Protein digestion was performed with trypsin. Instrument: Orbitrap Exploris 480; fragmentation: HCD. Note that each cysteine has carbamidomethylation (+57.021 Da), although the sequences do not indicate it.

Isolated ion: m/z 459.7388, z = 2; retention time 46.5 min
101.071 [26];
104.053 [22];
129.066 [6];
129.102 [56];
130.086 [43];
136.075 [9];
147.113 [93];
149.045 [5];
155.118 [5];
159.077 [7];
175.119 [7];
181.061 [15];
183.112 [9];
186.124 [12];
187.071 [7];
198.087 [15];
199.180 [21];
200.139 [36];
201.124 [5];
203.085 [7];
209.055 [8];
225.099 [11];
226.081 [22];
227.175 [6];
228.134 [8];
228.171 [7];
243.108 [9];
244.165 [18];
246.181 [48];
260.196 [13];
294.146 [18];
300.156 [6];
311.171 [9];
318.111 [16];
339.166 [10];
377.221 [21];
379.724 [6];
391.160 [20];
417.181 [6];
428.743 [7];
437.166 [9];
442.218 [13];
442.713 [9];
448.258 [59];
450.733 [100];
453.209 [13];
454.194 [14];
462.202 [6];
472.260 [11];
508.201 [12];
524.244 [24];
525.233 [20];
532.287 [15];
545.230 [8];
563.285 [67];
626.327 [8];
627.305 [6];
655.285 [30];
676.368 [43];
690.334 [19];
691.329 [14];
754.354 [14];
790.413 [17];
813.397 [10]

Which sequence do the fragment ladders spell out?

Precursor: m/z 459.7388; charge: 2+; neutral mass: 917.463 Da.

The y-ion series, read from the C-terminus, with a start of 19.018 (water plus a proton):
y1 147.113: +128.095 = K
y2 246.181: +99.068 = V
y3 377.221: +131.040 = M
y4 448.258: +71.037 = A
y5 563.285: +115.027 = D
y6 676.368: +113.083 = L/I
y7 790.413: +114.045 = N
Step from the last y ion to MH+: 128.06 = Q

Result: QNLDAMVK, 917.464 Da (calculated). The masses do not tell L from I, so that choice is not read from the ladders.

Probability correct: 99%
Interpreted peaks:
147.113 → y1
246.181 → y2
377.221 → y3
448.258 → y4
563.285 → y5
676.368 → y6
790.413 → y7
243.108 → b2
129.102 → y1-H2O
130.086 → y1-NH3
228.171 → y2-H2O
225.099 → b2-H2O
226.081 → b2-NH3
339.166 → b3-NH3
453.209 → b4-H2O
454.194 → b4-NH3
524.244 → b5-H2O
525.233 → b5-NH3
655.285 → b6-H2O
754.354 → b7-H2O
101.071 → a1
450.733 → precursor-H2O 2+
159.077 → int(DA-CO)
187.071 → int(DA)
200.139 → int(NL-CO)
203.085 → int(AM)
228.134 → int(NL)
300.156 → int(LDA)
318.111 → int(DAM)
417.181 → int(DAMV)
104.053 → M immonium